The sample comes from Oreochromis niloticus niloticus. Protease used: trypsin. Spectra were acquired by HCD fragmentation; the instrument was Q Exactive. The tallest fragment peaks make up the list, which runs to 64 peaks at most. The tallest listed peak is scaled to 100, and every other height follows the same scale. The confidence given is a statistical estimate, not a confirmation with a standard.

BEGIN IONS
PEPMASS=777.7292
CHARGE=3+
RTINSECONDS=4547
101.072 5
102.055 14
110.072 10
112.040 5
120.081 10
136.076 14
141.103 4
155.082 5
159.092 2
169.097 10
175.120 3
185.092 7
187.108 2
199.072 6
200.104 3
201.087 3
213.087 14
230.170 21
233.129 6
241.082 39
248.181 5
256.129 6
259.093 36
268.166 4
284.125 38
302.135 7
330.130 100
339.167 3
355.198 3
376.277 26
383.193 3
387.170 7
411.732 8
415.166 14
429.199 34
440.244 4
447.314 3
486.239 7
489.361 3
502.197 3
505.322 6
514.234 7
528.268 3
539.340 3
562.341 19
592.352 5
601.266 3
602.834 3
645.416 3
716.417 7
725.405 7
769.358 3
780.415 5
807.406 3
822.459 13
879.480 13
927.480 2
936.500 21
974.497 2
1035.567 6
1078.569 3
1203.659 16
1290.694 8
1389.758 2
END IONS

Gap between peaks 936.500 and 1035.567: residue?
Subtraction gives 99.067, which matches the residue mass of valine (V) (99.068).

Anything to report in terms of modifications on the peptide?
Yes, this peptide carries acetylation on the N-terminus and a TMT 6/10/11-plex tag on K21.

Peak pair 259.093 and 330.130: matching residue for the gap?
They sit 71.037 apart, and that matches alanine (A) (residue mass 71.037).

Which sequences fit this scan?
(+42.01)-SEAVVPDAMVSPAVGGPYGEK(+229.16) (prob. 99%)

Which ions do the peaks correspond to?
330.130 (b3), 241.082 (b2-H2O), 284.125 (int. PDA), 259.093 (b2), 429.199 (b4), 376.277 (y1), 230.170 (cleaved tag), 936.500 (y7), 562.341 (y3), 1203.659 (y10), 213.087 (int. PD), 415.166 (int. PDAM), 102.055 (a1), 136.076 (Imm-Y), 822.459 (y5), 879.480 (y6), 169.097 (int. PA), 1290.694 (y11), 411.732 (y5++), 514.234 (int. PDAMV), 302.135 (a3), 185.092 (int. SP), 725.405 (y4), 256.129 (int. SPA), 1035.567 (y8), 505.322 (y2), 155.082 (int. GP), 141.103 (int. PA-CO), 268.166 (int. PAV), 440.244 (y6++), 355.198 (int. VSPA), 601.266 (int. PDAMVS), 528.268 (b5), 383.193 (int. VPDA), 201.087 (int. EA), 187.108 (int. VS), 1389.758 (y12)